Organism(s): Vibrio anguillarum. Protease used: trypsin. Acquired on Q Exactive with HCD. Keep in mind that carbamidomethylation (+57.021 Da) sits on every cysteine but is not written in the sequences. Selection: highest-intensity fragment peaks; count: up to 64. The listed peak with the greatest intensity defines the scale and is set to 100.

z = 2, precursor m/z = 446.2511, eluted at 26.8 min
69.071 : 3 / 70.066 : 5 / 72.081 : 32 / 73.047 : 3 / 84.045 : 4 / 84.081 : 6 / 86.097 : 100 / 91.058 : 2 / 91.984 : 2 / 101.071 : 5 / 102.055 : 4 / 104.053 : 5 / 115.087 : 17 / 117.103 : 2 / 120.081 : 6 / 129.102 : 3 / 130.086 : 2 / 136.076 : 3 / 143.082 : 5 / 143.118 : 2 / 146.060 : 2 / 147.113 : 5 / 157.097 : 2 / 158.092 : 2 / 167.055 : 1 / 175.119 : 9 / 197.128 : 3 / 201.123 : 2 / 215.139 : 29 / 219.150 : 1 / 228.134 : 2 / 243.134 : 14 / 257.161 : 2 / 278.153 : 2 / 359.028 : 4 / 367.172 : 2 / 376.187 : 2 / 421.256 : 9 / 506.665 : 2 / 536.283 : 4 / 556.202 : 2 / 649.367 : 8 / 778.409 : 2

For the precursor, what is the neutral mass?
Result 890.488 Da; calc: (m/z − 1.00728) × 2.

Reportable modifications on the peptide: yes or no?
No, nothing to report.

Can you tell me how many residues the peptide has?
The peptide has 7 residues.

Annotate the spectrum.
- 72.08: Imm-V
- 84.05: Imm-E-H2O
- 86.10: Imm-L/I
- 102.06: Imm-E
- 120.08: Imm-F
- 158.09: y(1)-NH3
- 175.12: y(1)
- 215.14: a(2)
- 243.13: b(2)
- 257.16: y(2)-NH3
- 376.19: IDF internal
- 421.26: y(3)
- 536.28: y(4)
- 649.37: y(5)
- 778.41: y(6)

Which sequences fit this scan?
IEIDFVR (secure)

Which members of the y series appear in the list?
y1, y3, y4, y5 and y6.